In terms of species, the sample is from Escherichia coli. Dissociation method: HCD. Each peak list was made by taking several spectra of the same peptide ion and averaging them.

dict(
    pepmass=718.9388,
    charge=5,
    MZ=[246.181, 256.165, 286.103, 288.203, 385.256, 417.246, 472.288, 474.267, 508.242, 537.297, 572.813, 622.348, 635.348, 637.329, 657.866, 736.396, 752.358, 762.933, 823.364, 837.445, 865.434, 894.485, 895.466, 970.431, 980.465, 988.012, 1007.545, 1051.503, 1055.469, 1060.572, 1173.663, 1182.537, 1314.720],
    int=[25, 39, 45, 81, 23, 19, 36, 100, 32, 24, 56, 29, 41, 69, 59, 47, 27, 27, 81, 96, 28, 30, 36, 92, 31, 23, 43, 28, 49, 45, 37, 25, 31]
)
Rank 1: DSTMIIISHDRHFLNMVC[+57.0215]THMADLDYGELR (90%)
Modifications: carbamidomethylation on C18
Calculated monoisotopic mass: 3589.6574 Da
Share of listed intensity explained: 31%
Bond coverage: 9 of 29
Protein: Probable ATP-binding protein YbiT (ybiT, P0A9U3)
Taxon: Escherichia coli
Residues whose order the peaks leave open: D1-H20, L29-R30
Assignments: 286.103 (b3-H2O); 288.203 (y2); 417.246 (y3); 474.267 (y4); 637.329 (y5); 752.358 (y6); 865.434 (y7); 980.465 (y8); 1051.503 (y9); 1182.537 (y10)